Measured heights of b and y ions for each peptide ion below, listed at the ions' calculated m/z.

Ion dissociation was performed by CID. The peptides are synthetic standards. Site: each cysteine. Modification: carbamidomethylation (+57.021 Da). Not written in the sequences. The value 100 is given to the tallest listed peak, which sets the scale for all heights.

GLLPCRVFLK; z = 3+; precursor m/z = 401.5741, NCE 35
147.113|1 y1
171.113|9 b2
204.136|1 y3(2+)
260.197|1 y2
284.197|12 b3
349.194|1 b6(2+)
381.250|1 b4
407.265|1 y3
411.736|1 y6(2+)
460.263|94 y7(2+)
472.263|1 b8(2+)
506.334|1 y4
516.805|100 y8(2+)
541.280|1 b5
573.347|1 y9(2+)
662.435|1 y5

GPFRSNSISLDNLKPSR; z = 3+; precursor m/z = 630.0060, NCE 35
180.106|1 y3(2+)
244.153|9 y4(2+)
262.151|8 y2
273.145|3 b5(2+)
302.150|4 b3
330.167|4 b6(2+)
357.716|36 y6(2+)
359.204|100 y3
373.683|10 b7(2+)
415.230|15 y7(2+)
430.225|10 b8(2+)
458.251|15 b4
473.741|19 b9(2+)
487.299|70 y4
515.288|40 y9(2+)
530.283|23 b10(2+)
545.283|29 b5
587.796|60 b11(2+)
600.383|57 y5
615.346|92 y11(2+)
644.818|11 b12(2+)
659.326|19 b6
672.367|13 y12(2+)
701.360|27 b13(2+)
714.426|48 y6
715.884|37 y13(2+)
746.358|43 b7
765.407|23 b14(2+)
793.934|19 y14(2+)
829.453|77 y7
857.450|20 b16(2+)
859.442|73 b8
867.468|15 y15(2+)
942.537|18 y8
946.474|24 b9
1029.569|30 y9
1059.558|14 b10
1142.653|1 y10
1174.585|23 b11
1229.685|1 y11
1288.628|8 b12
1343.728|1 y12
1401.712|9 b13

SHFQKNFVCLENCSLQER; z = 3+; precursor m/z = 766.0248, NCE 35
225.098|2 b2
250.616|2 b4(2+)
273.156|3 y4(2+)
304.162|9 y2
314.664|3 b5(2+)
372.167|15 b3
432.220|28 y3
445.219|10 b7(2+)
494.754|5 b8(2+)
500.225|20 b4
518.230|26 y8(2+)
545.304|23 y4
574.769|32 b9(2+)
574.772|32 y9(2+)
628.320|13 b5
631.311|37 b10(2+)
632.336|62 y5
654.787|24 y10(2+)
695.832|38 b11(2+)
704.321|23 y11(2+)
742.363|17 b6
752.854|22 b12(2+)
777.856|8 y12(2+)
792.367|33 y6
832.869|39 b13(2+)
834.877|8 y13(2+)
876.385|11 b14(2+)
889.432|14 b7
898.925|13 y14(2+)
906.410|48 y7
932.927|12 b15(2+)
988.500|41 b8
1035.452|44 y8
1036.488|100 y16(2+)
1148.531|19 b9
1148.536|19 y9
1261.615|6 b10
1308.567|16 y10
1390.657|4 b11
1407.635|1 y11
1504.700|1 b12

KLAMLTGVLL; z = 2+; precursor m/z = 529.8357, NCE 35
242.186|4 b2
245.186|44 y2
279.178|1 b5(2+)
313.223|4 b3
344.254|1 y3
358.212|1 b7(2+)
401.276|6 y4
407.746|15 b8(2+)
444.264|16 b4
464.288|68 b9(2+)
502.324|23 y5
557.348|27 b5
615.408|12 y6
658.396|13 b6
715.417|3 b7
746.448|5 y7
814.486|100 b8
817.485|3 y8
927.570|55 b9
930.569|1 y9

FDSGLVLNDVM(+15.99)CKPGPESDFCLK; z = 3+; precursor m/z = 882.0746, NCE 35
260.197|1 y2
263.103|1 b2
284.152|1 y4(2+)
341.665|1 y5(2+)
350.135|1 b3
385.181|1 y6(2+)
407.156|1 b4
420.228|1 y3
498.229|1 y8(2+)
520.240|6 b5
567.296|5 y4
575.266|8 y10(2+)
619.309|10 b6
639.313|5 y11(2+)
682.323|1 y5
719.329|6 y12(2+)
732.393|7 b7
748.350|1 b13(2+)
769.355|3 y6
792.846|16 y13(2+)
796.876|1 b14(2+)
825.387|1 b15(2+)
842.381|14 y14(2+)
846.436|3 b8
873.913|1 b16(2+)
898.398|1 y7
899.894|13 y15(2+)
938.434|1 b17(2+)
956.916|53 y16(2+)
961.463|2 b9
981.950|5 b18(2+)
995.450|3 y8
1013.458|100 y17(2+)
1039.464|2 b19(2+)
1052.472|3 y9
1060.531|2 b10
1062.992|71 y18(2+)
1112.998|1 b20(2+)
1119.534|7 y19(2+)
1148.045|10 y20(2+)
1149.525|17 y10
1191.561|15 y21(2+)
1193.013|9 b21(2+)
1207.566|2 b11
1249.074|3 y22(2+)
1249.555|3 b22(2+)
1277.620|1 y11
1367.597|1 b12
1437.650|1 y12
1495.692|2 b13
1649.766|1 b15
1683.754|1 y14
1962.894|1 b18

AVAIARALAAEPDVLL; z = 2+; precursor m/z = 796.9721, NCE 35
242.150|1 b3
245.186|1 y2
344.254|1 y3
355.234|1 b4
426.271|2 b5
459.281|1 y4
519.309|1 b11(2+)
556.334|65 y5
567.835|1 b12(2+)
582.372|2 b6
584.340|1 y11(2+)
625.349|7 b13(2+)
653.409|2 b7
674.883|34 b14(2+)
676.401|3 y13(2+)
685.377|33 y6
711.919|1 y14(2+)
731.425|40 b15(2+)
756.414|20 y7
761.454|1 y15(2+)
766.493|28 b8
827.451|17 y8
837.531|31 b9
908.568|59 b10
940.535|2 y9
1011.572|2 y10
1037.610|100 b11
1134.663|1 b12
1167.673|1 y11
1238.710|1 y12
1249.690|2 b13
1348.758|8 b14
1351.794|1 y13
1422.832|1 y14
1461.842|1 b15

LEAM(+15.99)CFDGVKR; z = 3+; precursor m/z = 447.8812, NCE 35
152.111|5 y2(2+)
175.119|3 y1
201.645|2 y3(2+)
230.156|17 y4(2+)
243.134|62 b2
287.669|1 y5(2+)
303.214|7 y2
314.171|5 b3
361.203|5 y6(2+)
402.282|3 y3
441.219|2 y7(2+)
459.304|12 y4
461.206|4 b4
514.736|16 y8(2+)
574.331|9 y5
584.262|2 b10(2+)
614.776|100 y10(2+)
621.237|2 b5
721.399|3 y6
768.305|1 b6
881.430|5 y7
883.332|5 b7
940.354|1 b8
1028.465|1 y8
1039.422|1 b9

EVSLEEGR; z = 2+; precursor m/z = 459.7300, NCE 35
175.119|2 y1
229.118|8 b2
232.140|28 y2
245.616|1 y4(2+)
302.158|3 y5(2+)
316.150|1 b3
345.674|35 y6(2+)
361.183|56 y3
395.209|1 y7(2+)
429.234|2 b4
490.226|100 y4
558.277|2 b5
603.310|12 y5
687.320|1 b6
690.342|41 y6
744.341|1 b7
789.410|1 y7